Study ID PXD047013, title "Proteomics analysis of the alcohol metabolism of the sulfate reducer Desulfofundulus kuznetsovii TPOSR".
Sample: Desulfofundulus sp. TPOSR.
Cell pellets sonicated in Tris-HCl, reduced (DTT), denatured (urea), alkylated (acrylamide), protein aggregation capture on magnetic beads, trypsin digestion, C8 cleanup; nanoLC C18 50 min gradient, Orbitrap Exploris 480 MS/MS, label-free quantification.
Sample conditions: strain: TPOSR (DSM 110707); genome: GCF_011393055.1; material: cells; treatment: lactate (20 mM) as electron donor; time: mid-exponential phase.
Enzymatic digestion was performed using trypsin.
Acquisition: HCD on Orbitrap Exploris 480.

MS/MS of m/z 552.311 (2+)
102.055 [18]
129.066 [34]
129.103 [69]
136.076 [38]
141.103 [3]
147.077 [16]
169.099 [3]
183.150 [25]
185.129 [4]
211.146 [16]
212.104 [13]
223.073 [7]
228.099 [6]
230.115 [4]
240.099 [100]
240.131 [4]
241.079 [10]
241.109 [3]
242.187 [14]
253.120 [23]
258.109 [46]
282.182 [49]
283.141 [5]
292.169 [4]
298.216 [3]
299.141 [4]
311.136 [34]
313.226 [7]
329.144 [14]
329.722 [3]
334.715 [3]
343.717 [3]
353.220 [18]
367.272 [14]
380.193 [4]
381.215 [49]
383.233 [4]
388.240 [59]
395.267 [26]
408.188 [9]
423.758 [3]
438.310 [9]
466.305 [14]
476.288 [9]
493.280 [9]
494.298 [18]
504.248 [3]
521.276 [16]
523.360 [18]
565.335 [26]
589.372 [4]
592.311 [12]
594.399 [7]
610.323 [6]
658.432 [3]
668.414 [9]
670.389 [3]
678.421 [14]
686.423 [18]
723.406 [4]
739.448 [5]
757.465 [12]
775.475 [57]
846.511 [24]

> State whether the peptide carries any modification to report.
No.

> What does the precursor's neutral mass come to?
M = (m/z − 1.00728) × 2 = 1102.607 Da.

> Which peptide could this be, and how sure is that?
EQAPLAIKYA, 99%

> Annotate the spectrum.
102.055: a1
136.076: imm. Y
141.103: internal-AP-CO
169.099: internal-AP
183.150: internal-PL-CO
185.129: internal-LA
211.146: internal-PL
230.115: a2
240.099: b2-H2O
241.079: b2-NH3
242.187: internal-IK
253.120: y2
258.109: b2
282.182: internal-APL
292.169: internal-KY
311.136: b3-H2O
313.226: internal-AIK
329.144: b3
353.220: internal-APLA
381.215: y3
388.240: y7²⁺
395.267: internal-PLAI
408.188: b4-H2O
423.758: y8²⁺
476.288: y4-H2O
494.298: y4
521.276: b5-H2O
523.360: internal-PLAIK
565.335: y5
592.311: b6-H2O
610.323: b6
678.421: y6
686.423: internal-PLAIKY
723.406: b7
775.475: y7
846.511: y8

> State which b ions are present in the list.
b2, b3, b6 and b7.

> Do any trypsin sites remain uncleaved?
Cleavage did not occur after K8; the total is 1.

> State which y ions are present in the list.
y2, y3, y4, y5, y6, y7 and y8.

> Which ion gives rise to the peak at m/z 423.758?
Ion: y8²⁺. m/z: 423.758. Corresponds to the last 8 residues (APLAIKYA), charge 2+.